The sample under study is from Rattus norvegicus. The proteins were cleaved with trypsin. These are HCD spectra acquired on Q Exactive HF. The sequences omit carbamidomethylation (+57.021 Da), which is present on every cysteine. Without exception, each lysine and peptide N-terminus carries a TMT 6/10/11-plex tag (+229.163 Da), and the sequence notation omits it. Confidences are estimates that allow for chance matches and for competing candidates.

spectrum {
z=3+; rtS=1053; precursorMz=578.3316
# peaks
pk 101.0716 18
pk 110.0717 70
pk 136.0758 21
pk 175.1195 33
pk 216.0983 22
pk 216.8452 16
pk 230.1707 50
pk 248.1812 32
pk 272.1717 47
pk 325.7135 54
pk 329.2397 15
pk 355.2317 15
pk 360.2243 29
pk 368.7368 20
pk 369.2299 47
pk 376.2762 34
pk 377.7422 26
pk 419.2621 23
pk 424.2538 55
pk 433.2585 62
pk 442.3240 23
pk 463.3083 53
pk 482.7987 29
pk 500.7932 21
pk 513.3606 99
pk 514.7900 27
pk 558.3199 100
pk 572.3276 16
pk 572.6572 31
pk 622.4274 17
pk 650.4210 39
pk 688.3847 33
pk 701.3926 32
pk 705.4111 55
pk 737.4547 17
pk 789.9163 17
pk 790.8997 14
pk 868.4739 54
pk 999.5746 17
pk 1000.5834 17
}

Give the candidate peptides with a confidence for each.
VIAHSQYQNSK
Reliability: 99%
Competing matches: none in contention

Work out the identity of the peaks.
101.0716 immonium Q; 110.0717 immonium H; 136.0758 immonium Y; 216.0983 int(SQ); 230.1707 intact tag; 325.7135 b4 2+; 329.2397 b1; 360.2243 b5-H2O 2+; 369.2299 b5 2+; 376.2762 y1; 424.2538 b6-H2O 2+; 433.2585 b6 2+; 442.3240 b2; 463.3083 y2; 513.3606 b3; 514.7900 b7 2+; 572.3276 prec-H2O 3+; 572.6572 prec-NH3 3+; 622.4274 a4; 650.4210 b4; 688.3847 y4-NH3; 705.4111 y4; 737.4547 b5; 868.4739 y5